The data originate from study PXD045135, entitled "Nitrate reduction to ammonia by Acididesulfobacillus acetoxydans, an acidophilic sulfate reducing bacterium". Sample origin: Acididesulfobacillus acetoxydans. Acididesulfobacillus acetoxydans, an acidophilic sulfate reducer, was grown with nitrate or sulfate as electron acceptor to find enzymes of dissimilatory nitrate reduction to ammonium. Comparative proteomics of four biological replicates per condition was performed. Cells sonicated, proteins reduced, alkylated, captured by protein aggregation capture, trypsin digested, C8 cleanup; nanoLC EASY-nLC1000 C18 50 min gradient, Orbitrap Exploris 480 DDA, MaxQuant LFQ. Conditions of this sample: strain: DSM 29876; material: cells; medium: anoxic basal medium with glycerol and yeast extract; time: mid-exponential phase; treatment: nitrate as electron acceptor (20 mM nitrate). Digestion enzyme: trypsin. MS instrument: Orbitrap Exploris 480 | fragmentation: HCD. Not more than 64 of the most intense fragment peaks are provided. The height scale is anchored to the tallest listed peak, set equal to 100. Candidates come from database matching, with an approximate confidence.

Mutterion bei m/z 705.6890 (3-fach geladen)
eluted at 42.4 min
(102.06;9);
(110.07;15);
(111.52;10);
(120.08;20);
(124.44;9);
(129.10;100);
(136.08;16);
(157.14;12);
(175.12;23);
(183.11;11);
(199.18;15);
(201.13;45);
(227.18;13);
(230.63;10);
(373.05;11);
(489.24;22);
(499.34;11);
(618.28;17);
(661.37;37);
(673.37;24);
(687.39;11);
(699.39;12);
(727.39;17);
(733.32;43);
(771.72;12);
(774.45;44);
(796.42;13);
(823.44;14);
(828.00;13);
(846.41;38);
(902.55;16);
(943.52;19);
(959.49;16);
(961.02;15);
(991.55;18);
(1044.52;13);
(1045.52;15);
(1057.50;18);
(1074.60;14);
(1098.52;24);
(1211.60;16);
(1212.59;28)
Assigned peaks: 175.12 = y1 +R, 489.24 = y5, 618.28 = y6 +E, 733.32 = y7 +D, 846.41 = y8 +L, 959.49 = y9 +L, 1057.50 = b9, 102.06 = imm E
Candidate: LQQMAQDLEVLLDEGEAGR
Confidence: 90%
Other contenders: nothing close
Modifications: none
Calculated monoisotopic mass: 2114.0314 Da
Error: +6.5 ppm
Explained intensity: 22%
Backbone bonds with an ion: 7 of 18
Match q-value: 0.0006
Protein match: Selenate reductase, YgfK subunit (DEACI_0297, A0A8S0Y4I8)
Position in protein: 388-406
Residues the ladder does not order: L1-E9, G15-G18